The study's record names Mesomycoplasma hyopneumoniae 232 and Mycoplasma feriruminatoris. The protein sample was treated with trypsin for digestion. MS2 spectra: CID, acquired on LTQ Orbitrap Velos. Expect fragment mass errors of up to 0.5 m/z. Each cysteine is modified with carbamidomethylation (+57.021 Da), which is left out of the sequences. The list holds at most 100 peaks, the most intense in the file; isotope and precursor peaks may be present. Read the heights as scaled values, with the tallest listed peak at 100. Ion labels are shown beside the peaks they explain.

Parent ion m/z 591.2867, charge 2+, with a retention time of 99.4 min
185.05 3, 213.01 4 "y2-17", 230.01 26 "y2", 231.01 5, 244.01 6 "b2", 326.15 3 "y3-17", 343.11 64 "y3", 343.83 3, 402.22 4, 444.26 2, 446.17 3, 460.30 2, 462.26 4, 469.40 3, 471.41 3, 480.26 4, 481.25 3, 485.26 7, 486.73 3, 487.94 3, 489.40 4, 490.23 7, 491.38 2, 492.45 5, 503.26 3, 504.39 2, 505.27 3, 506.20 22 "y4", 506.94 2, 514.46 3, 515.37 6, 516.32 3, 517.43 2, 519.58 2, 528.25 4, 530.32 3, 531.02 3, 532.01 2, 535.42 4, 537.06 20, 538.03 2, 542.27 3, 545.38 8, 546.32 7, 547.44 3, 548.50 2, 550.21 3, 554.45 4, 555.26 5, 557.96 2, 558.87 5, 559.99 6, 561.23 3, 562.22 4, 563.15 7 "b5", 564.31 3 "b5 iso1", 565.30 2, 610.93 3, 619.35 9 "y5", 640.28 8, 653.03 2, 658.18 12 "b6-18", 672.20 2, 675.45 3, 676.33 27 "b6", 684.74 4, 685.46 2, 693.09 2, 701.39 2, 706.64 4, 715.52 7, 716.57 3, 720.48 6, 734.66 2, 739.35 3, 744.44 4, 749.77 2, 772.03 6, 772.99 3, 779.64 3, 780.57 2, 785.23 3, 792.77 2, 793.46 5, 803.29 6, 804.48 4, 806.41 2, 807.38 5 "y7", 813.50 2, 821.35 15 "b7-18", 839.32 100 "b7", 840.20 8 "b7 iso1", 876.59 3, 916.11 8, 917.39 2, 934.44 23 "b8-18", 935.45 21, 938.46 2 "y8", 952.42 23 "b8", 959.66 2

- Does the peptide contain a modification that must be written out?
  No, nothing to report.

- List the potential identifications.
  GWMSTLYLPN, 99%

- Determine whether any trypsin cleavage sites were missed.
  No missed sites.

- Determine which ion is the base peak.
  Assignment for m/z 839.32: b7, i.e. the first 7 residues (GWMSTLY), charge 1+.

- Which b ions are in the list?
  b2, b5, b6, b7 and b8.

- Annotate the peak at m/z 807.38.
  That peak, m/z 807.38, is y7: the last 7 residues (STLYLPN), charge 1+.